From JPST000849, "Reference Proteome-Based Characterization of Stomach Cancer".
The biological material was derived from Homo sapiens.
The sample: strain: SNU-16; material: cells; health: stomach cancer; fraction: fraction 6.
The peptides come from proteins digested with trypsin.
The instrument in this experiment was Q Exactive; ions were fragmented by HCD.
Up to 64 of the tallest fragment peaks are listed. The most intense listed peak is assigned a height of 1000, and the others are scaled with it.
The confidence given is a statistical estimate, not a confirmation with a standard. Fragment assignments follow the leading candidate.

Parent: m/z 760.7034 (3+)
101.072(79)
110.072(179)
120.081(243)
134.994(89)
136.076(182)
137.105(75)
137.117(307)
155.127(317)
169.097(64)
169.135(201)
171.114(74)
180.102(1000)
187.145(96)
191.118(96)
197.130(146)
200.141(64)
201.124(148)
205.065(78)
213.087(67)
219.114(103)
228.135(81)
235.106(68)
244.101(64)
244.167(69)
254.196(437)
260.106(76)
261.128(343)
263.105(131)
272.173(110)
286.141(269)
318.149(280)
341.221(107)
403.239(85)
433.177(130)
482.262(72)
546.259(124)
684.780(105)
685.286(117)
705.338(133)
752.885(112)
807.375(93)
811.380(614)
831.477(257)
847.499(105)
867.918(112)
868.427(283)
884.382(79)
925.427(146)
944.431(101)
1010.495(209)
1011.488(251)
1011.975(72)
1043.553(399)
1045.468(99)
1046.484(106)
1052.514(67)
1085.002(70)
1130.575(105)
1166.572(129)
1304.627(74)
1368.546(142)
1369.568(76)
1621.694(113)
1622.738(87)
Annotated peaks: 155.127 is y1 +K(+8); 254.196 is y2 +V; 807.375 is y7; 944.431 is y8 +H; 1045.468 is y9 +T; 705.338 is y13 2+; 811.380 is y15 2+ +PD; 867.918 is y16 2+ +L; 925.427 is y17 2+ +D; 1010.495 is y19 2+ +GL; 261.128 is b2 +IM(ox); 318.149 is b3 +G; 546.259 is b5 +LD; 137.117 is y1-H2O; 197.130 is b2-CH4SO; 482.262 is b5-CH4SO; 286.141 is internal GLD; 433.177 is internal M(ox)GLD; 110.072 is imm H; 136.076 is imm Y
ID: IM(ox)GLDLPDGGHLTHGYMSDVK(+8)
Reliability: 99%
Elemental formula: C92[13C]6H154N24[15N]2O32S2
Intensity explained: 42%
Backbone bonds with an ion: 11 of 20
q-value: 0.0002
Source protein: Serine hydroxymethyltransferase, mitochondrial (SHMT2, P34897)
Position in protein: 161-181
Protein's organism: Homo sapiens
Order taken from the database: I1-M2, P7-D8, G9-L12, G15-D19